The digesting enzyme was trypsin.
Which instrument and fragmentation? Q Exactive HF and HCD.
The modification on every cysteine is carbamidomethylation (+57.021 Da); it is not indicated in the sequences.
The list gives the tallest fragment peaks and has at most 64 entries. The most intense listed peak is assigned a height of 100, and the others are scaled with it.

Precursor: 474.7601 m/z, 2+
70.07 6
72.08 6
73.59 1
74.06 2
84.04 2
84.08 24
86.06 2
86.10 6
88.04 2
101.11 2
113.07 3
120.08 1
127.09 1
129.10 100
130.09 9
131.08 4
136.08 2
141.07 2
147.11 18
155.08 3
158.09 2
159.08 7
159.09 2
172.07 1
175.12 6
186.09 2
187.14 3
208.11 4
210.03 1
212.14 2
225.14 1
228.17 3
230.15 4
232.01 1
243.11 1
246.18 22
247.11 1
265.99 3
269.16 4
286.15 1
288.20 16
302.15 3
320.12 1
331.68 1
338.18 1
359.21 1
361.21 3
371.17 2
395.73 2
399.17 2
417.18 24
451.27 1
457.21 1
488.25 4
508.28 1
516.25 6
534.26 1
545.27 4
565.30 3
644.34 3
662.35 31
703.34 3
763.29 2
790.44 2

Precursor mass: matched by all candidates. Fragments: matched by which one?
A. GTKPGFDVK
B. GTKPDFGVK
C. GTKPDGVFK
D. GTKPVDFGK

Select A (GTKPGFDVK).

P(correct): 99%
Fragment assignments: 70.07 -> immonium P, 72.08 -> immonium V, 74.06 -> immonium T, 84.08 -> immonium K-NH3, 88.04 -> immonium D, 101.11 -> immonium K, 120.08 -> immonium F, 129.10 -> y1-H2O, 130.09 -> y1-NH3, 131.08 -> a2, 141.07 -> b2-H2O, 147.11 -> y1, 159.08 -> b2, 228.17 -> y2-H2O, 246.18 -> y2, 269.16 -> b3-H2O, 286.15 -> b6-NH3++, 302.15 -> internal PGF, 320.12 -> internal GFD, 331.68 -> y6++, 361.21 -> y3, 395.73 -> y7++, 417.18 -> internal PGFD, 508.28 -> y4, 516.25 -> internal PGFDV, 565.30 -> y5, 644.34 -> y6-H2O, 662.35 -> y6, 703.34 -> b7, 790.44 -> y7